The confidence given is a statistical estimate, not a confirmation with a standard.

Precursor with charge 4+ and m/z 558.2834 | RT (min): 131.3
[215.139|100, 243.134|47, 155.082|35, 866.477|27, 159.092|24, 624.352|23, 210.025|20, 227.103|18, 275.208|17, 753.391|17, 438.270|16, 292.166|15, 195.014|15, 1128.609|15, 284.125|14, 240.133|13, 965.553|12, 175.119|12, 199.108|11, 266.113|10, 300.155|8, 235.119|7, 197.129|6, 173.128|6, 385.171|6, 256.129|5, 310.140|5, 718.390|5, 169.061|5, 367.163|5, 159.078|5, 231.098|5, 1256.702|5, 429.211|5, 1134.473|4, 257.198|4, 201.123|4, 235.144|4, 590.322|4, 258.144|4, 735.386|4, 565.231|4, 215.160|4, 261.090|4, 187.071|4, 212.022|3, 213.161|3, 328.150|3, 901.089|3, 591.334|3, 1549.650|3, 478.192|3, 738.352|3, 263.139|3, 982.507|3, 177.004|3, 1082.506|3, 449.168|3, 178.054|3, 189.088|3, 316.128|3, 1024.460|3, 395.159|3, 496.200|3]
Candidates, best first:
1) LEGPETSMEKYVLEWYKK | confident, 99%
Modifications: none
Matched intensity: 78%
Backbone bonds with an ion: 10 of 17
Protein: Uncharacterized protein (LtaPh_1513400, A0A640KIL4)
Residues: 83-100
Organism: Leishmania tarentolae
Precursor neutral mass: 2229.104 Da
Order not fixed by the main ion series: L1-E2, P4-E9
Fragment ions: 275.208 y2, 438.270 y3, 624.352 y4, 753.391 y5, 866.477 y6, 965.553 y7, 1128.609 y8, 1256.702 y9, 243.134 b2, 300.155 b3, 257.198 y2-H2O, 735.386 y5-H2O, 215.139 a2, 155.082 internal-GP, 159.078 internal-EG-CO, 169.061 internal-EG-H2O, 187.071 internal-EG, 189.088 internal-TS, 199.108 internal-PE-CO, 213.161 internal-VL, 227.103 internal-PE, 231.098 internal-ET, 235.144 internal-YV-CO, 240.133 internal-EK-H2O, 258.144 internal-EK, 261.090 internal-ME, 263.139 internal-YV, 266.113 internal-EGP-H2O, 284.125 internal-EGP, 292.166 internal-KY, 310.140 internal-PET-H2O, 316.128 internal-EW, 328.150 internal-PET, 385.171 internal-GPET, 429.211 internal-LEW, 449.168 internal-ETSM, 159.092 immonium W

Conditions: Organisms in this study: Leishmania tarentolae and Trypanosoma cruzi cruzi. Proteolysis was carried out with trypsin. Run on Q Exactive, fragmented with HCD.